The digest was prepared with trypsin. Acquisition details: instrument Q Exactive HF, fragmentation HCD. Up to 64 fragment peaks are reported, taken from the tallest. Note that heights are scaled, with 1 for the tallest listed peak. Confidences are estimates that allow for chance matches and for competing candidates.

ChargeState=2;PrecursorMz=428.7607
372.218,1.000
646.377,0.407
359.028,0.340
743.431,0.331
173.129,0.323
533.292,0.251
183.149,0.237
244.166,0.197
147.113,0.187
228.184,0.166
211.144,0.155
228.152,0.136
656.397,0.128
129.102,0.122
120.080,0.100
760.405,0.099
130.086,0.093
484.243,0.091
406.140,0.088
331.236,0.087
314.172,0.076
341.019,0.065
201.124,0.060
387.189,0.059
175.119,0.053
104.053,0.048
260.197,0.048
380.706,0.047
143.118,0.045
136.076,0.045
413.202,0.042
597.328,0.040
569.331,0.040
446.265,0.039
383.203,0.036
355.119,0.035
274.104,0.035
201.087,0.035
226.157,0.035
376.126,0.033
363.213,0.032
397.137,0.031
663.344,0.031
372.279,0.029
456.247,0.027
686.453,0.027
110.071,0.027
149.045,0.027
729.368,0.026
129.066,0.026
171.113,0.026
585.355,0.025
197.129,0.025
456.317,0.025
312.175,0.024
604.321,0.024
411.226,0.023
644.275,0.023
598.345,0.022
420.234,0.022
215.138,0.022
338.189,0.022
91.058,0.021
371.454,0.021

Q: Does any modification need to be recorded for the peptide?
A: No modifications to list.

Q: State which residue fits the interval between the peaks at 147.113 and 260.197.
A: Gap of 113.084 observed, consistent with residue mass 113.084 for leucine or isoleucine (L/I).

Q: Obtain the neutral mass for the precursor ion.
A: A neutral mass of 855.507 Da follows from (m/z − 1.00728) × 2.

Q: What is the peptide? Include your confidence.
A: LPLSDALK 0.99

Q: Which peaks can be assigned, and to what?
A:
372.218  y7++
646.377  y6
743.431  y7
173.129  internal-LS-CO
533.292  y5
183.149  a2
147.113  y1
211.144  b2
129.102  y1-H2O
130.086  y1-NH3
484.243  internal-PLSDA
331.236  y3
201.124  internal-LS
387.189  internal-LSDA
260.197  y2
413.202  internal-PLSD
597.328  b6
569.331  a6
446.265  y4
274.104  internal-SDA
363.213  y7-H2O++

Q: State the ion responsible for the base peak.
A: The annotation at m/z 372.218 is y7++, which stands for the last 7 residues (PLSDALK), charge 2+.